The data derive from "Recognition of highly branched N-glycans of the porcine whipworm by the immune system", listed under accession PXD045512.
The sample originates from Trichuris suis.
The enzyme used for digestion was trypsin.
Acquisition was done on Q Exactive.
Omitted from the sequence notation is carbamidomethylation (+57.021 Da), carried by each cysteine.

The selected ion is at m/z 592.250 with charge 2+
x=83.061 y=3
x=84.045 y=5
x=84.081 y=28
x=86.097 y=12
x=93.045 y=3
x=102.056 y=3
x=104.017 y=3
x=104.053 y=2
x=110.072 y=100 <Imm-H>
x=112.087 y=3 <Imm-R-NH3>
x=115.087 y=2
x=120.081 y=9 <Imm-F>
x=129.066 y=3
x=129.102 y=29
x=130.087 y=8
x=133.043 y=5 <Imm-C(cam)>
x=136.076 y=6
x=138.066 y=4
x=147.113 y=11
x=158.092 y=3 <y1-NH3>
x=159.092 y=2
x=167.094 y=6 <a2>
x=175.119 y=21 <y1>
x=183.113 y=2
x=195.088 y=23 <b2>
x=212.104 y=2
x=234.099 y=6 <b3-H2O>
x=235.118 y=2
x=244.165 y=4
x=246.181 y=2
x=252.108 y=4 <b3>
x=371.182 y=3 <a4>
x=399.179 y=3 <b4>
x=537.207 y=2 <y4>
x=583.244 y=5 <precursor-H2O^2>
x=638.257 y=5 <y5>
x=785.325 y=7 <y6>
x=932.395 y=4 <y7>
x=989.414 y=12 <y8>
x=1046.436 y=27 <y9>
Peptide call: HGGFFTCSDR
Confidence: 0.99
Alternative assignments: n/a
Elemental formula: C50H70N16O16S
Calculated monoisotopic mass: 1182.4876 Da
Protein match: Putative alpha-L-fucosidase (M513_02208, A0A085MIA5)
Protein positions: 255-264
Protein's organism: Trichuris suis
Measured neutral mass: 1182.485 Da
Stretches of unproven order: C7-D9